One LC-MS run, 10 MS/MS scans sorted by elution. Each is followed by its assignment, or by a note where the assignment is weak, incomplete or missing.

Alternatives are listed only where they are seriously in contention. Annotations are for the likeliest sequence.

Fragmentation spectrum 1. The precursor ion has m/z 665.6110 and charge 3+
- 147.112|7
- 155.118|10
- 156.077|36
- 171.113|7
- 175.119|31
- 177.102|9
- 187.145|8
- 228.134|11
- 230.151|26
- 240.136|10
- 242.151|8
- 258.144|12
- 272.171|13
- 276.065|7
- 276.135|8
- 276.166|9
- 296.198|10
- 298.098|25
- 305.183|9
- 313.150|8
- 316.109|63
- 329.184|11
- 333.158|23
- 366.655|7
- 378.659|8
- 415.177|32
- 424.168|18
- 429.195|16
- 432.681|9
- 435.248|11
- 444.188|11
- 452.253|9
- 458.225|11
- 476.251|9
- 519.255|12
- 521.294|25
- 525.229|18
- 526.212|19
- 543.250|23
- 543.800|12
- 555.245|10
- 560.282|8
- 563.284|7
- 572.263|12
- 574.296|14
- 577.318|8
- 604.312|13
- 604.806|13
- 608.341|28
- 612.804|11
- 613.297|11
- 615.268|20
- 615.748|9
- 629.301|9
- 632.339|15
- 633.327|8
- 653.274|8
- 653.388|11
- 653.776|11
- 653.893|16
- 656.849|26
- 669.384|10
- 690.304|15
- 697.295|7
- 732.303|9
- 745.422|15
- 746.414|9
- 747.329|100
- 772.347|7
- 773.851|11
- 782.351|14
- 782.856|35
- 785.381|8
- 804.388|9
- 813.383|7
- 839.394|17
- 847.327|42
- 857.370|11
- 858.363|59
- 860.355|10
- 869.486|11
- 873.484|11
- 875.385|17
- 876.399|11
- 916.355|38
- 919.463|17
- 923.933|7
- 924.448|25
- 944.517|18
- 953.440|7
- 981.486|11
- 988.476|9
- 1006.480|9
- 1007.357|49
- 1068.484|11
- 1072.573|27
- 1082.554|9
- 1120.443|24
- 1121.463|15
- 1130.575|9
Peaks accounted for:
156.08: y1
230.15: a2
240.14: b2-H2O
258.14: b2
298.10: y2-H2O
316.11: y2
329.18: b3
333.16: internal QGF
366.66: b6 2+
415.18: y3
424.17: b7 2+
458.23: b4
525.23: y4-H2O
526.21: y4-NH3
555.25: b5-NH3
572.26: b5
615.75: b10-H2O 2+
653.27: b11 2+
653.78: b11 2+ M+1
690.30: y5
732.30: b6
747.33: y6
847.33: b7
858.36: y7-NH3
875.39: y7
988.48: y8
1007.36: b8
1120.44: b9
Candidate sequences: {"KEAENC[+57.0215]DC[+57.0215]LQGFQVC[+57.0215]H": "very strong"}

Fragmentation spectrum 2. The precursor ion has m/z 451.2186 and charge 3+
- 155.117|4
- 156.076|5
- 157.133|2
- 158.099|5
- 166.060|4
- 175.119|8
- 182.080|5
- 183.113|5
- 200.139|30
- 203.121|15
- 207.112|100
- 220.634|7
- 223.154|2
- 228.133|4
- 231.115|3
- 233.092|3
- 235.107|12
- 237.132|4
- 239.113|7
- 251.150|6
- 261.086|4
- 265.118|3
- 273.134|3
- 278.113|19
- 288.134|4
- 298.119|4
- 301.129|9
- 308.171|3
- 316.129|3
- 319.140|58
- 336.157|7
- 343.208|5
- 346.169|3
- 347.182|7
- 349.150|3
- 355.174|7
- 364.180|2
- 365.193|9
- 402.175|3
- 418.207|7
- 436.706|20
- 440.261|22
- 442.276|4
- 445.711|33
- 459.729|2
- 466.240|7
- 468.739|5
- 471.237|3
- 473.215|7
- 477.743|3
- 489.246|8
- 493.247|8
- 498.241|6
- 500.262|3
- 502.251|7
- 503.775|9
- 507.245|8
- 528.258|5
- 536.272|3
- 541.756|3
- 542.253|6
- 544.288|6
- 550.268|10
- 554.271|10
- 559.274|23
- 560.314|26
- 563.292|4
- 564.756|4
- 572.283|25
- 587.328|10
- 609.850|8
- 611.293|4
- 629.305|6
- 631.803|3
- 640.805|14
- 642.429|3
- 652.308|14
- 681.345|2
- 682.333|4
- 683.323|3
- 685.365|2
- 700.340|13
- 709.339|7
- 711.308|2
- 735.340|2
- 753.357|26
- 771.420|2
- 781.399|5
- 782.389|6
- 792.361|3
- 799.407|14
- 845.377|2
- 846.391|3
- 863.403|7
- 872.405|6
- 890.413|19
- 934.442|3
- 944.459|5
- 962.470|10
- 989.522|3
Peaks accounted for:
182.08: y1
200.14: internal NI-CO
207.11: a2
223.15: internal IH-CO
228.13: internal NI
235.11: b2
239.11: internal HT
251.15: internal IH
265.12: internal TY
278.11: internal YN
301.13: y2-H2O
308.17: internal AVH
319.14: y2
336.16: internal TYA
349.15: b3
365.19: internal NIH
402.18: internal HTY
418.21: y3
436.71: y7-H2O 2+
445.71: y7 2+
466.24: internal NIHT
471.24: y4-H2O
473.22: internal HTYA
489.25: y4
493.25: y8-H2O 2+
502.25: y8 2+
528.26: internal YNIH
550.27: y9-H2O 2+
559.27: y9 2+
631.80: y10-H2O 2+
640.81: y10 2+
652.31: y5
682.33: b6-H2O
700.34: b6
735.34: y6-H2O
753.36: y6
863.40: b7
872.41: y7-H2O
890.41: y7
934.44: b8
Candidate sequences: {"AYNIHTYAVHY": "very strong"}

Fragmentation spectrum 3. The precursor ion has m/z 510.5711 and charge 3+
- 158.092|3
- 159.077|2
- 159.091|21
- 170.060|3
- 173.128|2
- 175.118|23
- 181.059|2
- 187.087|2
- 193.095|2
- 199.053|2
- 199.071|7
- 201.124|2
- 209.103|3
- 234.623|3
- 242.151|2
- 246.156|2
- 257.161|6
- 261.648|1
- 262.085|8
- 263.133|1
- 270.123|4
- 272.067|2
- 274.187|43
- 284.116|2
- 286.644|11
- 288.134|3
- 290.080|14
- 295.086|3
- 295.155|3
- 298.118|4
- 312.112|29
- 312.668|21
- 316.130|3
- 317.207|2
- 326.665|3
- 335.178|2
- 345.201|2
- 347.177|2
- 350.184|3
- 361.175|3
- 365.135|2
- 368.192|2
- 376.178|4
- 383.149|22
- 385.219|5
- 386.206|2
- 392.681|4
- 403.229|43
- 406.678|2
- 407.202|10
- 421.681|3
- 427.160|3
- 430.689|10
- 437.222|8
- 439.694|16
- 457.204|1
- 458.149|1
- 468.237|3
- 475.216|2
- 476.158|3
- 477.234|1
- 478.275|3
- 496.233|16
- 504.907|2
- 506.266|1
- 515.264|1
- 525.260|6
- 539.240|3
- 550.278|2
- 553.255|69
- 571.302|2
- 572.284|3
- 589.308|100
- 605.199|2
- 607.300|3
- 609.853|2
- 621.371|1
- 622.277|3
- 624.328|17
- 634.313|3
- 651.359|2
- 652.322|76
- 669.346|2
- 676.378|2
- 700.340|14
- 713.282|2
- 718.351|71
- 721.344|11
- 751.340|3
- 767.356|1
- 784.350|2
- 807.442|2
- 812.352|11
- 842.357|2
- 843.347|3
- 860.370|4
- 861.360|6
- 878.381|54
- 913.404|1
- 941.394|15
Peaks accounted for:
158.09: y1-NH3
159.09: Imm-W
175.12: y1
209.10: internal HA
242.15: internal ALG
257.16: y2-NH3
262.09: internal C[+57.0215]E-CO
272.07: internal C[+57.0215]E-H2O
274.19: y2
284.12: a2
286.64: y4-NH3 2+
288.13: internal EW-CO
290.08: internal C[+57.0215]E
295.16: y4 2+
298.12: internal EW-H2O
312.11: b2
316.13: internal EW
326.67: b6 2+
365.14: b3-H2O
383.15: b3
385.22: y3-H2O
386.21: y3-NH3
403.23: y3
406.68: b7 2+
430.69: y6-H2O 2+
439.69: y6 2+
458.15: internal C[+57.0215]EW-H2O
468.24: a4
476.16: internal C[+57.0215]EW
496.23: b4
525.26: a5
553.26: b5
571.30: y4-H2O
572.28: y4-NH3
589.31: y4
605.20: internal C[+57.0215]EWE
624.33: a6
634.31: b6-H2O
652.32: b6
700.34: y5-H2O
718.35: y5
812.35: b7
860.37: y6-H2O
861.36: y6-NH3
878.38: y6
913.40: a8
941.39: b8
Candidate sequences: {"[+43.0058]-MHALGVC[+57.0215]EWEVR": "strong"}

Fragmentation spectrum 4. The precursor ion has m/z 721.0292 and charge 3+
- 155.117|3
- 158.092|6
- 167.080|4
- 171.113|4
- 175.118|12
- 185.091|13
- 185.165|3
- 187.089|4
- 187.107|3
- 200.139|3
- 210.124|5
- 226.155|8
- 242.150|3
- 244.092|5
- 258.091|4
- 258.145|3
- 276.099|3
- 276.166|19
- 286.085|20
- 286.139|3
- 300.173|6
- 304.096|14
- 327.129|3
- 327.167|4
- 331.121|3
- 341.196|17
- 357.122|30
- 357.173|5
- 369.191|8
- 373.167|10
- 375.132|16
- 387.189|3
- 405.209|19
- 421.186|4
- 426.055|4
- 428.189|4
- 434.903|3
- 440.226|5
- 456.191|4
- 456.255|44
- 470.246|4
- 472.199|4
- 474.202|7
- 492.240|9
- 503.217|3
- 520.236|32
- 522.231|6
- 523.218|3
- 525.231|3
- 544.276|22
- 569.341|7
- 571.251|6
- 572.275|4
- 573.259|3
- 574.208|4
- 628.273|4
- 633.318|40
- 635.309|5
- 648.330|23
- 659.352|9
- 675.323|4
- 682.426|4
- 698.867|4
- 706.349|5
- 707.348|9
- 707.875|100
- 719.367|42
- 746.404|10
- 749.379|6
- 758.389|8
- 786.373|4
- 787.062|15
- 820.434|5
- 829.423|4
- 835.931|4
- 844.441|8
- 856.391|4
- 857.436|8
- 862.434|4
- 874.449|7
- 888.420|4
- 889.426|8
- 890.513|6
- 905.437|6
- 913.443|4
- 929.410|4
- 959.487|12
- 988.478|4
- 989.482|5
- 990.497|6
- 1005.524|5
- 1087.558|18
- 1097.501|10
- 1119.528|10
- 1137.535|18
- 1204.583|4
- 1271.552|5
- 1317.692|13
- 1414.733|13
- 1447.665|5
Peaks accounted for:
158.09: y1-NH3
167.08: internal PS-H2O
171.11: internal AV
175.12: y1
185.09: internal PS
242.15: internal AVA
244.09: internal QD
276.10: a2
276.17: y5-H2O 2+
286.09: b2-H2O
304.10: b2
341.20: y3-H2O
357.12: b3-H2O
375.13: b3
456.19: b4-H2O
456.26: y4
474.20: b4
525.23: internal PPSQD
569.34: y5
628.27: b6-H2O
659.35: y12 2+
682.43: y6
698.87: y13-H2O 2+
707.88: y13 2+
749.38: y14-H2O 2+
758.39: y14 2+
835.93: y16-NH3 2+
844.44: y16 2+
890.51: y8
1271.55: b12
1317.69: y12
1414.73: y13
Candidate sequences: {"[+43.0058]-EMAVATTPPSQDAHLLPPSR": "weak"}

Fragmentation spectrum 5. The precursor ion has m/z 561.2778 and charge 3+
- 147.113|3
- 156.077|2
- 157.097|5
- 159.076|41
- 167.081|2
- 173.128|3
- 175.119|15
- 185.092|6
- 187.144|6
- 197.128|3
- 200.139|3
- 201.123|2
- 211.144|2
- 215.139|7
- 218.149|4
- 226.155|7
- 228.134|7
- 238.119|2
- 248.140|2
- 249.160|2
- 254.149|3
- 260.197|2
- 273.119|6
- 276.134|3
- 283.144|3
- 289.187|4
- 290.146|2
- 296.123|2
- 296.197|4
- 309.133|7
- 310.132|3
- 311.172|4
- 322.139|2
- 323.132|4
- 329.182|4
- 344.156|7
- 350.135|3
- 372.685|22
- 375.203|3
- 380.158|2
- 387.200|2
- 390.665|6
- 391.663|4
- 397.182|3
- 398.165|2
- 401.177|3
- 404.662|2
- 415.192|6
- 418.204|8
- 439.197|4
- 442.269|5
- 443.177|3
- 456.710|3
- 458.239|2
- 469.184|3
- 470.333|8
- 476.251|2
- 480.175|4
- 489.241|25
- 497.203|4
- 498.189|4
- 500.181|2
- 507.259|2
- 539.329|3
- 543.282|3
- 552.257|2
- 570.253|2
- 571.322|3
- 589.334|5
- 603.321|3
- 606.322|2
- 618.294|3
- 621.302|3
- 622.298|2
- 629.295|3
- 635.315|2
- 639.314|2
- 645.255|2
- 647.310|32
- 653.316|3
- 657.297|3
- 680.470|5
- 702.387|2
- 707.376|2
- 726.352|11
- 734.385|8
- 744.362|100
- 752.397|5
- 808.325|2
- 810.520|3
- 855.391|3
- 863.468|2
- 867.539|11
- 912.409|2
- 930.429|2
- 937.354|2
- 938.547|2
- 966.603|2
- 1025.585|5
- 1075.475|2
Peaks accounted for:
157.10: internal PS-CO
159.08: internal SA
167.08: internal PS-H2O
173.13: internal TV-CO
175.12: y1
185.09: internal PS
187.14: a2
197.13: b2-H2O
200.14: internal VQ-CO
201.12: internal TV
215.14: b2
228.13: internal VQ
248.14: internal QF-CO
273.12: y2-NH3
276.13: internal QF
290.15: y2
296.20: b3-H2O
311.17: internal TVQ-H2O
322.14: internal YE[+57.0215]-CO
329.18: internal TVQ
350.14: internal YE[+57.0215]
372.69: y7 2+
375.20: internal VQF
401.18: y3-NH3
418.20: y3
439.20: internal QFY
442.27: b4
456.71: y8-H2O 2+
476.25: internal TVQF
489.24: y4
497.20: internal FYE[+57.0215]
570.25: internal PSAAQD
571.32: b5-H2O
589.33: b5
629.30: y6-H2O
647.31: y6
726.35: y7-H2O
734.39: b6-H2O
744.36: y7
752.40: b6
912.41: y8-H2O
930.43: y8
1075.48: y9-H2O
Candidate sequences: {"LTVQFYE[+57.0215]PSAAQDR": "strong"}

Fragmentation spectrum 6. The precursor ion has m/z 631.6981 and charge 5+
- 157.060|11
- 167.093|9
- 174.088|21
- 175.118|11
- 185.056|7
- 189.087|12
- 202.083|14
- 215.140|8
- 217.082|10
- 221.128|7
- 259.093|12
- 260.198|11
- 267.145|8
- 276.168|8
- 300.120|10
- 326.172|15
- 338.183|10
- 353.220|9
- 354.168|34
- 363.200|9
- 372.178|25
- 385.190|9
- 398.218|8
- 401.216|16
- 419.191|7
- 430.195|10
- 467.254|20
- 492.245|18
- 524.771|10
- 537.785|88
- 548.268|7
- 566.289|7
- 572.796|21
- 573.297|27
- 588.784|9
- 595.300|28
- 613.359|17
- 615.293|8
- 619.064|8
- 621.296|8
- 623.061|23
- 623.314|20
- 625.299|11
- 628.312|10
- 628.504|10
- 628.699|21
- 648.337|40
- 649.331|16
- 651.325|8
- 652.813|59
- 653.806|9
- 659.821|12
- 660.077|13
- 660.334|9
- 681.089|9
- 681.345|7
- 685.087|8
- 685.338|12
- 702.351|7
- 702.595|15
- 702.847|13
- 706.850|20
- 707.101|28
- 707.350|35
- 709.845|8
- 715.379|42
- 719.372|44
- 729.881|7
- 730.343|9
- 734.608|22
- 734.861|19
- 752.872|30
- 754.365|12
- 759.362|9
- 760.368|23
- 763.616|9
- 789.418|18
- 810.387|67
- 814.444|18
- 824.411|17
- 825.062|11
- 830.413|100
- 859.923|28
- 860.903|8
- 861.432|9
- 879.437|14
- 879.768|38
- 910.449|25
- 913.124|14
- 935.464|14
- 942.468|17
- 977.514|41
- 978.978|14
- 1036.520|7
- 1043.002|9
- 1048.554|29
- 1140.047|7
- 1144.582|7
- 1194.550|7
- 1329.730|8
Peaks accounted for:
174.09: a2
175.12: y1
185.06: b2-NH3
202.08: b2
338.18: internal HTV
363.20: y3
492.25: y4
537.79: y9 2+
573.30: internal LH[+57.0215]QH
595.30: y10 2+
652.81: y11 2+
752.87: y13 2+
759.36: b13-H2O 2+
760.37: y19 3+
789.42: y7
810.39: y14 2+
830.41: y21 3+
859.92: y15 2+
879.44: y22 3+
879.77: y22 3+ M+1
910.45: y16 2+
913.12: y23 3+
978.98: y17 2+
1043.00: y18 2+
1140.05: y19 2+
Candidate sequences: {"NSESTFPLH[+57.0215]QHTVDSLDDERPSIETSR": "moderate"}

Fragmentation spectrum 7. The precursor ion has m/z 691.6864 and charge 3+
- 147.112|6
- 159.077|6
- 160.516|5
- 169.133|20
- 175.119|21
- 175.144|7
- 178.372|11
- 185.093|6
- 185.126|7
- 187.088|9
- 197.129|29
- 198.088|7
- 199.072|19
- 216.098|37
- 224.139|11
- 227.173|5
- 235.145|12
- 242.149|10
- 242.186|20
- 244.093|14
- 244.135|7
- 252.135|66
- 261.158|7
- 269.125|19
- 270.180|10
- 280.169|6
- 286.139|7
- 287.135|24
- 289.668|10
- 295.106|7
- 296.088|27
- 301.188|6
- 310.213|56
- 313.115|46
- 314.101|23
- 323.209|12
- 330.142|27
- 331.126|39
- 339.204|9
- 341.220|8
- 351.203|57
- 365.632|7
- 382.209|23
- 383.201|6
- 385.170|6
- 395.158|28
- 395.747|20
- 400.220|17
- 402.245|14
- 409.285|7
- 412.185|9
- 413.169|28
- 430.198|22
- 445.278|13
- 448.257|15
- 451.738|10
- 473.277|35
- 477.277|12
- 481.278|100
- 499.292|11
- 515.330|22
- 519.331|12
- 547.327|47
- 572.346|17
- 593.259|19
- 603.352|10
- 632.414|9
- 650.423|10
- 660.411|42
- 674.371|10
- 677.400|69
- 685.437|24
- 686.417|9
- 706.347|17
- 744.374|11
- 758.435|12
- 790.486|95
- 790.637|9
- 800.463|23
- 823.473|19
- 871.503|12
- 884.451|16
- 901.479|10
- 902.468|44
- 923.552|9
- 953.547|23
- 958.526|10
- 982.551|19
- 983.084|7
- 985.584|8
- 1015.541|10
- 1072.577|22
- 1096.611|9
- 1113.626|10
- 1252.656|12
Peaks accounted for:
175.12: y1
198.09: b2-H2O
199.07: b2-NH3
216.10: b2
244.09: internal ADG
269.13: b3-H2O
286.14: internal DGL
287.14: b3
330.14: internal QGGS
331.13: internal GSAD
341.22: internal LQV
382.21: b4-H2O
400.22: b4
402.25: y3
481.28: b5-H2O
499.29: b5
515.33: y4
685.44: y6
744.37: b7
800.46: y7
871.50: y8
958.53: y9
1015.54: y10
1072.58: y11
Candidate sequences: {"SQAIVNMEQGGSADGLLQVR": "very strong"}

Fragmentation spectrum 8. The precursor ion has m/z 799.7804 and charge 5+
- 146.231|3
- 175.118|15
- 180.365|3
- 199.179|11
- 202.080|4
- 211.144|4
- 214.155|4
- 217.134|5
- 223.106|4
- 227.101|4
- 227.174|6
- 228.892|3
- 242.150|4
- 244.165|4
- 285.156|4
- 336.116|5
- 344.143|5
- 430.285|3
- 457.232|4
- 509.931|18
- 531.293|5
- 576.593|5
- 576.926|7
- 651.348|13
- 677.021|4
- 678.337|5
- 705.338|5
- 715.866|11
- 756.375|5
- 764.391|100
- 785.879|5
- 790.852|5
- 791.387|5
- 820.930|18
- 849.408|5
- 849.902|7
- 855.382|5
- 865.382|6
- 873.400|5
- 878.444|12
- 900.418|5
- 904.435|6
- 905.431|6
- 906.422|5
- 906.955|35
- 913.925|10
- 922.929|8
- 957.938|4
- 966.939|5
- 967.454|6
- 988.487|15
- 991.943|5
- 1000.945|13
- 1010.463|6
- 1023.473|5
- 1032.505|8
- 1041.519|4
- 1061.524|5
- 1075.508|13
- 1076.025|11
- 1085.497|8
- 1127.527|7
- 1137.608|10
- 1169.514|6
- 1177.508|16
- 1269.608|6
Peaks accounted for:
175.12: y1
202.08: internal NS
211.14: internal LP
214.16: internal LQ-CO
217.13: a2
227.10: internal PE
242.15: internal LQ
336.12: internal YGD
509.93: y13 3+
651.35: y11 2+
678.34: y6
705.34: b6
715.87: y12 2+
764.39: y13 2+
820.93: y14 2+
855.38: b23 3+
873.40: b15 2+
878.44: y15 2+
904.44: y8
905.43: y8 M+1
906.96: y16 2+
913.93: b16-H2O 2+
922.93: b16 2+
957.94: b17-NH3 2+
988.49: y17 2+
1000.95: b18-H2O 2+
1075.51: y19 2+
1177.51: b21 2+
Candidate sequences: {"FPSMNKPQFDHQNSSVSSYGDLPELQRPETSSLDR at M+1": "strong"}

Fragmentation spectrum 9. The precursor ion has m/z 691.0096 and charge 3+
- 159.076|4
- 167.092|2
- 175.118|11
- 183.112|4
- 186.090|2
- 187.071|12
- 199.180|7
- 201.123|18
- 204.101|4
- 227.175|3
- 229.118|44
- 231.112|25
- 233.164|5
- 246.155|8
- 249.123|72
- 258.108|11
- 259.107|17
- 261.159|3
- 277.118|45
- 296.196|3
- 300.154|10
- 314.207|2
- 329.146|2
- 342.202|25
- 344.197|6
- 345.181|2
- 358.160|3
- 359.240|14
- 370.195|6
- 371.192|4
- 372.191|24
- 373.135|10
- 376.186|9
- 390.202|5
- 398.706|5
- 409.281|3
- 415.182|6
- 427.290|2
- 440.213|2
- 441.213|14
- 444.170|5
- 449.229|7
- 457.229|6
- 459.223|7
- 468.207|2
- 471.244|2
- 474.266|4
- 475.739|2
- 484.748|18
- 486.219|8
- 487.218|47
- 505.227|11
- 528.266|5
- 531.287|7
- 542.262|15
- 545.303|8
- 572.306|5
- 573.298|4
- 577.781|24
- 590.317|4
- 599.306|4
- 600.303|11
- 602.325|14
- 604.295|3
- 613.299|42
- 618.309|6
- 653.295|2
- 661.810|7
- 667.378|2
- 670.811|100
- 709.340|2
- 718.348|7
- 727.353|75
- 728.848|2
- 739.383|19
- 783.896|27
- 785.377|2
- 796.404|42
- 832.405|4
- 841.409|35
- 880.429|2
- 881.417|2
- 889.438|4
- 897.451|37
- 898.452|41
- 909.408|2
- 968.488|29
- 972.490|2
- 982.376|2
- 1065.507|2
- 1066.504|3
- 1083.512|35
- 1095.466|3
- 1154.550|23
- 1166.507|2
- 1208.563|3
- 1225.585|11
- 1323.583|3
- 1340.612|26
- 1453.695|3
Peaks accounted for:
159.08: internal TG
175.12: y1
187.07: internal DA
199.18: internal LI-CO
201.12: internal LD-CO
227.18: internal LI
229.12: internal LD
233.16: internal FL-CO
246.16: y2
249.12: a2
258.11: internal DAA
259.11: b2-H2O
261.16: internal FL
277.12: b2
300.15: internal IDA
329.15: internal AADA
342.20: internal LDL
359.24: y3
370.20: y6 2+
371.19: internal IDAA
372.19: b3-H2O
373.14: internal DAAD
376.19: internal FLD
390.20: b3
398.71: y7 2+
449.23: y8 2+
457.23: internal DLID
474.27: y4
475.74: y9-H2O 2+
484.75: y9 2+
487.22: b4-H2O
505.23: b4
542.26: y10 2+
545.30: y5
577.78: y11 2+
590.32: a5
600.30: b5-H2O
604.30: y12-H2O 2+
613.30: y12 2+
618.31: b5
661.81: y13-H2O 2+
670.81: y13 2+
718.35: y14-H2O 2+
727.35: y14 2+
739.38: y6
783.90: y15 2+
796.40: y7
832.41: y16-H2O 2+
841.41: y16 2+
880.43: y8-NH3
889.44: y17-NH3 2+
897.45: y8
898.45: y8 M+1
968.49: y9
1065.51: y10-H2O
1066.50: y10-H2O M+1
1083.51: y10
1154.55: y11
1208.56: y12-NH3
1225.59: y12
1323.58: y13-NH3
1340.61: y13
1453.70: y14
Candidate sequences: {"EFLDLIDAADATGH[+57.0215]ADIAR": "weak", "EFLDLIDAADATGHAD[+57.0215]IAR": "very weak"}
Same sequence; the site is what is uncertain.

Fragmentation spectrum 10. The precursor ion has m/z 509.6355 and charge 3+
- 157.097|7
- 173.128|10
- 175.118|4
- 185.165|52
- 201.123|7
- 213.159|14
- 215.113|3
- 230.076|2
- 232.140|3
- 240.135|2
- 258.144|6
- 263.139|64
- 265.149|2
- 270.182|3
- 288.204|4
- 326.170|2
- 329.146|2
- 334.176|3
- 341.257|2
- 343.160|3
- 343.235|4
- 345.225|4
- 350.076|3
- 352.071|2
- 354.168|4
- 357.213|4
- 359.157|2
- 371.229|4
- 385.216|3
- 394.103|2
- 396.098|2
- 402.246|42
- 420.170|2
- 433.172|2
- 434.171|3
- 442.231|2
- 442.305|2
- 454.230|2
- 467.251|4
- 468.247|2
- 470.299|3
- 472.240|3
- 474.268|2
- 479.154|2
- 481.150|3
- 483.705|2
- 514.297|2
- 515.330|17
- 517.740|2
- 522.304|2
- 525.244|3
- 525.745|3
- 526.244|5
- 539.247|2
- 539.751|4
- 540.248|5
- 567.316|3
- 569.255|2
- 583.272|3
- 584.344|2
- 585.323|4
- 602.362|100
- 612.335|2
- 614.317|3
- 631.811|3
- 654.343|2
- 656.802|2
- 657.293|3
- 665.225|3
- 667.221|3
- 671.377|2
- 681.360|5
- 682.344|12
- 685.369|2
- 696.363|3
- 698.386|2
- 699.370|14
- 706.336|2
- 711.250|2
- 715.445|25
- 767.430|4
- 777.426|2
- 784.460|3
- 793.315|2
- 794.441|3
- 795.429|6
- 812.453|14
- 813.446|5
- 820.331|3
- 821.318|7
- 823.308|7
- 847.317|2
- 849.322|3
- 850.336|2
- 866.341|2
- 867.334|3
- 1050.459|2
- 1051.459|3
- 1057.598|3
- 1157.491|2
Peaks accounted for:
173.13: a2
175.12: y1
185.17: internal LV-CO
201.12: b2
213.16: internal LV
215.11: y2-NH3
230.08: internal N[+0.9840]N
232.14: y2
240.14: b3-H2O
258.14: b3
270.18: internal GLV
329.15: internal VN[+0.9840]N
343.16: internal N[+0.9840]NL
343.24: a4
345.23: y3
357.21: internal SGLV
371.23: b4
385.22: y4-NH3
402.25: y4
442.23: internal LVN[+0.9840]N
442.31: a5
470.30: b5
515.33: y5
567.32: b6-H2O
585.32: b6
602.36: y6
671.38: a7
681.36: b7-H2O
682.34: b7-NH3
699.37: b7
715.45: y7
784.46: a8
794.44: b8-H2O
795.43: b8-NH3
812.45: b8
1057.60: y10
Candidate sequences: {"LSGLVN[+0.9840]NLISIGLGR": "strong", "LSGLVNN[+0.9840]LISIGLGR": "very weak"}
Same sequence; the site is what is uncertain.

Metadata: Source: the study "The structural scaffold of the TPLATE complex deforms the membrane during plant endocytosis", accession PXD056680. The sample derives from Arabidopsis thaliana. Purified TPLATE complex crosslinked with DSSO in solution, reduced, alkylated, Trypsin/LysC digested; nanoLC on 50 cm μPAC C18 column, Orbitrap Fusion Lumos data-dependent acquisition with stepped HCD. Digestion was done with trypsin.